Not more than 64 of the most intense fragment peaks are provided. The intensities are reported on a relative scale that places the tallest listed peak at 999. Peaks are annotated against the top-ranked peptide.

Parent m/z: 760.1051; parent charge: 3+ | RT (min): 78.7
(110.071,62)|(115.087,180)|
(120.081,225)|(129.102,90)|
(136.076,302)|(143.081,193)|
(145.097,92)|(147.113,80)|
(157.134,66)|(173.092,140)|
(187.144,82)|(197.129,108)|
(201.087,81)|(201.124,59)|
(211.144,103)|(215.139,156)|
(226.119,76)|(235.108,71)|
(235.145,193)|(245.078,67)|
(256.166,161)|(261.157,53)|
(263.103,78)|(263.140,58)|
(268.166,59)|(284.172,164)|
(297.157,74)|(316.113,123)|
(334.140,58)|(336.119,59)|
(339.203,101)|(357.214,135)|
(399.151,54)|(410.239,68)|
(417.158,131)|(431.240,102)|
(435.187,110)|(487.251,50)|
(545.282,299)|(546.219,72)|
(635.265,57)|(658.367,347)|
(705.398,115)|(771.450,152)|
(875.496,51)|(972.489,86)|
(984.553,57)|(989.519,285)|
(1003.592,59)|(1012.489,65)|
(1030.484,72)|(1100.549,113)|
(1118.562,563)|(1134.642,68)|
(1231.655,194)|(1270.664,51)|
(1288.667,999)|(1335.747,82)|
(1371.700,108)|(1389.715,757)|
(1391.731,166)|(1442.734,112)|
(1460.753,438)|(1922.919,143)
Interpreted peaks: 147.113 is y1 +K; 261.157 is y2 +N; 705.398 is y6; 875.496 is y8 +GL; 1003.592 is y9 +K; 1134.642 is y10 +M; 263.140 is b2 +VY; 435.187 is b4 +GD; 129.102 is y1-H2O; 235.145 is a2; 136.076 is imm(Y)
Possible sequences:
1) VYGDLVALLTVMKGLPLAYNK 0.90
Modified residues: none
Explained intensity: 12%
Backbone bonds with an ion: 8 of 20
Precursor neutral mass: 2277.293 Da

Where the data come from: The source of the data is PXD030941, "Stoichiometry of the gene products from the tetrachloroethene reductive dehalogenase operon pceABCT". Digestion was done with trypsin. Mass spectrometer: Orbitrap Exploris 480.